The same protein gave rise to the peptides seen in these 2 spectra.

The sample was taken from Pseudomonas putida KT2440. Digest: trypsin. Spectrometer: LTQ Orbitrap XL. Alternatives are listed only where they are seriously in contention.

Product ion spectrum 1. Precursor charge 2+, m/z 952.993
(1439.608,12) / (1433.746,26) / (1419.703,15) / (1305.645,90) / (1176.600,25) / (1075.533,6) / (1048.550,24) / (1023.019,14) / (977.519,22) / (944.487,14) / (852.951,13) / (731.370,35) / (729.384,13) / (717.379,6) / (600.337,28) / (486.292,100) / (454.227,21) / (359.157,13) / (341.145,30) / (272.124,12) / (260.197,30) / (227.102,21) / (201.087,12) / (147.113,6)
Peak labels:
147.113,y1
260.197,y2
486.292,y4
731.370,y6
977.519,y8
1048.550,y9
1176.600,y10
1433.746,y12
717.379,y12++
852.951,y15++
201.087,b2
272.124,b3
359.157,b4
600.337,b6
729.384,b7
1075.533,b10
1305.645,b12
1419.703,b13
341.145,b4-H2O
454.227,b5-H2O
944.487,parent-NH3++
227.102,internal-PE
Putative peptide: AEASLKEQAFVMNPEIK (0.99)

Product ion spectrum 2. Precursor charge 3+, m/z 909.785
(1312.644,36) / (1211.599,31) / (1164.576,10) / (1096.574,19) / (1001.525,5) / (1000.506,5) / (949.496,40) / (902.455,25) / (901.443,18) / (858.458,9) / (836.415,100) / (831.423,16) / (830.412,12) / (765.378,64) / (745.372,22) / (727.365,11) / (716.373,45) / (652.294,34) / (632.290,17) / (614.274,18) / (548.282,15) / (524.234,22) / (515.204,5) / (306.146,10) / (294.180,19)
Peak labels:
294.180,y2
524.234,y4
652.294,y5
765.378,y6
836.415,y7
949.496,y8
1096.574,y9
1211.599,y10
1312.644,y11
632.290,b7
745.372,b8
858.458,b9
515.204,b6-H2O
614.274,b7-H2O
727.365,b8-H2O
Putative peptide: TDGTSAVLLEVNSQTDFLALQDDFK (0.99)
Likely co-fragmented peptide: AAYLSDAQQASLDLLYVANPAPFER, 3+, precursor 908.46. Ions: b3 306.146, y4 548.282, y6 716.373, y7 830.412

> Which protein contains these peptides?
Elongation factor Ts (tsf, Q88MH9).

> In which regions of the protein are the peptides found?
TDGTSAVLLEVNSQTDFLALQDDFK (66-90), AEASLKEQAFVMNPEIK (227-243).

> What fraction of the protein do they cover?
Covered: 42 of 287 residues = 15%.